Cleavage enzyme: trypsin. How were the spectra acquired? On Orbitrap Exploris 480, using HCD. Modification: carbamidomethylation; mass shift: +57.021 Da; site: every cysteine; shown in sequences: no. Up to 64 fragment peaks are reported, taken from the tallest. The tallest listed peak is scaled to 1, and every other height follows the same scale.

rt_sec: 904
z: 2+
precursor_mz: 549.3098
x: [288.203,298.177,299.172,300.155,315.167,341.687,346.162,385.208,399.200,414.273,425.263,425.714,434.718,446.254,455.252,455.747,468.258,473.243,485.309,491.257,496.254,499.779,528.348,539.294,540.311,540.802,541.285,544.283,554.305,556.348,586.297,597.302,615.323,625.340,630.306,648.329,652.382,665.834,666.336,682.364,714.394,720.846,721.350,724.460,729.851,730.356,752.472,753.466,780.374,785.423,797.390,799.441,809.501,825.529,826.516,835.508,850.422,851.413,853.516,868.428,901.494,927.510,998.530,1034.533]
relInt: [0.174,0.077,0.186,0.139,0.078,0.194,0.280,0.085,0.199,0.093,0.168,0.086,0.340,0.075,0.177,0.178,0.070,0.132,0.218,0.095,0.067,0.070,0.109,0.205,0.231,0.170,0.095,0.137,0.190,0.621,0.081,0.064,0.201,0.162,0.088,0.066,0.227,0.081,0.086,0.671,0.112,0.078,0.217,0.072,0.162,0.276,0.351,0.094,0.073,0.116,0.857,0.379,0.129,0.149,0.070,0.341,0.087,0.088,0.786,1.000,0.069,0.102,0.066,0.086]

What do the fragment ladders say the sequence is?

The precursor is at m/z 549.3098, its charge is 2+, and its neutral mass is 1096.605 Da.

y series, read from the C-terminus, starting from water plus a proton (19.018):
y 468.258: +449.240 = residues left unassigned
y 539.294: +71.036 = A
y 652.382: +113.088 = L/I
y 799.441: +147.059 = F
y 927.510: +128.069 = Q
y 998.530: +71.020 = A
What remains between the final y ion and the whole peptide (MH+)? 99.08 = V

The steps fix VAQFLA[gap 449.240], where a mass stands for residues that they leave open. L is written for L/I.

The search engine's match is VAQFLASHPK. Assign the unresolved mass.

449.240 Da is SHPK, whose residues add up to 449.239.
The peptide's calculated mass is 1096.603 Da.

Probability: 0.99
Peak assignments:
y4: 468.26
y5: 539.29
y6: 652.38
y7: 799.44
y8: 927.51
y9: 998.53
y9(2+): 499.78
b3: 299.17
y8-H2O(2+): 455.25
y8-NH3(2+): 455.75
y9-NH3(2+): 491.26
parent-H2O(2+): 540.31
parent-NH3(2+): 540.80
Further peaks fit a co-eluting peptide: DLADGAEHLR/2 at m/z 548.77, with y2 288.20, b3 300.16, y3 425.26, y4 554.31, y5 625.34, y6 682.36, y7 797.39, y8 868.43